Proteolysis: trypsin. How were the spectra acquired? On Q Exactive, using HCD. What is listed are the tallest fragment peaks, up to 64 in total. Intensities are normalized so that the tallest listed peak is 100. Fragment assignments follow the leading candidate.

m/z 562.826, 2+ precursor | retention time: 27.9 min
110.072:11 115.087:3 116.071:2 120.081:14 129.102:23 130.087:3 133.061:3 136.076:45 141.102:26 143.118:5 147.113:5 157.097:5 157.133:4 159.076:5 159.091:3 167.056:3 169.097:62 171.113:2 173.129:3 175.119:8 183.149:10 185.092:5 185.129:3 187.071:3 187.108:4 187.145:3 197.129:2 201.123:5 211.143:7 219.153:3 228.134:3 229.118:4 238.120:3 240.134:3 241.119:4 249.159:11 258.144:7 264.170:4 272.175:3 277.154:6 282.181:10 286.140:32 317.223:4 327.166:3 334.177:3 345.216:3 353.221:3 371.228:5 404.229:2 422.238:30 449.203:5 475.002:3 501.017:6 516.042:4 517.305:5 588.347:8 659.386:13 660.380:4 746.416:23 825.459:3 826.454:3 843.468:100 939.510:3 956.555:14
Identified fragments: 175.119 -> y(1) +R; 404.229 -> y(3) +QT; 517.305 -> y(4) +L; 588.347 -> y(5) +A; 659.386 -> y(6) +A; 746.416 -> y(7) +S; 843.468 -> y(8) +P; 422.238 -> y(8)++; 956.555 -> y(9) +L; 169.097 -> b(2) +AP; 282.181 -> b(3) +L; 825.459 -> y(8)-H2O; 264.170 -> b(3)-H2O; 141.102 -> a(2); 157.097 -> int PS-CO; 157.133 -> int AL-CO; 159.076 -> int SA; 183.149 -> int PL-CO; 185.092 -> int PS; 185.129 -> int AL; 211.143 -> int PL; 327.166 -> int PSAA
Best match: APLPSAALQTR
P(correct): 99%
Modified residues: none
Monoisotopic mass: 1123.6350 Da
Share of listed intensity explained: 57%
Cleavages seen: 8 of 10
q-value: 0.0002
Neutral mass: 1123.637 Da
Residues whose order the peaks leave open: A1-P2, Q9-T10